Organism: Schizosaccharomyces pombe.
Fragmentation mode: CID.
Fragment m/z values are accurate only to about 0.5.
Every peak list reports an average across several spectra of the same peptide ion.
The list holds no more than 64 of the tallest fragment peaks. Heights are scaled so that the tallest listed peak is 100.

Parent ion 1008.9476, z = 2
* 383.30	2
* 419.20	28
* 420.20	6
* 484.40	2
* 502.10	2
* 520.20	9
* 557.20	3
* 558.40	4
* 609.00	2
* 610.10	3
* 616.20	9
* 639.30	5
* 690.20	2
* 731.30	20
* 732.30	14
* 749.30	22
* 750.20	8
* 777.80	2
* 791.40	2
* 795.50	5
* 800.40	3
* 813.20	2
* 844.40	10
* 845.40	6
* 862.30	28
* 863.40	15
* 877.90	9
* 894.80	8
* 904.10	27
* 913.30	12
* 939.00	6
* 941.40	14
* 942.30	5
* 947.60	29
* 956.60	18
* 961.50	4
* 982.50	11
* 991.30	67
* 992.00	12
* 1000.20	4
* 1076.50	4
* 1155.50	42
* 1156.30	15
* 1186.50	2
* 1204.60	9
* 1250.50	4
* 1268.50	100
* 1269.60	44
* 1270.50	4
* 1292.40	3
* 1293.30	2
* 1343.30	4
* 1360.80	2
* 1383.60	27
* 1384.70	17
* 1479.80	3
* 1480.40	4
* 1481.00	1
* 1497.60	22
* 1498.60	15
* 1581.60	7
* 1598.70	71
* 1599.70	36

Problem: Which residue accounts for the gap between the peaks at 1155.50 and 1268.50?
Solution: The spacing comes out at 113.00. That corresponds to leucine or isoleucine (L/I), residue mass 113.08.

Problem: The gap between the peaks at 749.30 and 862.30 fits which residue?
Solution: The peaks are 113.00 apart, matching leucine or isoleucine (L/I) with residue mass 113.08.

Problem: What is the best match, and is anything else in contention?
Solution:
- SSAYTESSKDVIDNTPESS - 99%

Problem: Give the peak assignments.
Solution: 419.20 [y(4)]; 420.20 [y(4) 13C]; 502.10 [y(5)-H2O]; 520.20 [y(5)]; 616.20 [y(6)-H2O]; 639.30 [b(6)]; 731.30 [y(7)-H2O]; 749.30 [y(7)]; 750.20 [y(7) 13C]; 813.20 [b(8)]; 844.40 [y(8)-H2O]; 862.30 [y(8)]; 863.40 [y(8) 13C]; 941.40 [b(9)]; 942.30 [b(9) 13C]; 956.60 [b(18)++ or y(18)-H2O++]; 961.50 [y(9)]; 1076.50 [y(10)]; 1155.50 [b(11)]; 1156.30 [b(11) 13C]; 1186.50 [y(11)-H2O]; 1204.60 [y(11)]; 1250.50 [b(12)-H2O]; 1268.50 [b(12)]; 1269.60 [b(12) 13C]; 1383.60 [b(13)]; 1384.70 [b(13) 13C]; 1497.60 [b(14)]; 1498.60 [b(14) 13C]; 1581.60 [b(15)-NH3]; 1598.70 [b(15)]; 1599.70 [b(15) 13C]

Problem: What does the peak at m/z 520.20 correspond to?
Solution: m/z 520.20, ion y(5), the last 5 residues (TPESS), charge 1+.

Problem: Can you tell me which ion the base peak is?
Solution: That's b(12) at m/z 1268.50, in other words the first 12 residues (SSAYTESSKDVI), charge 1+.

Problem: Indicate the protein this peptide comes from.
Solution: V-type proton ATPase subunit B (vma2, P31411), residues 485 to 503.

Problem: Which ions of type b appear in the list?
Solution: b6, b8, b9, b11, b12, b13, b14 and b15.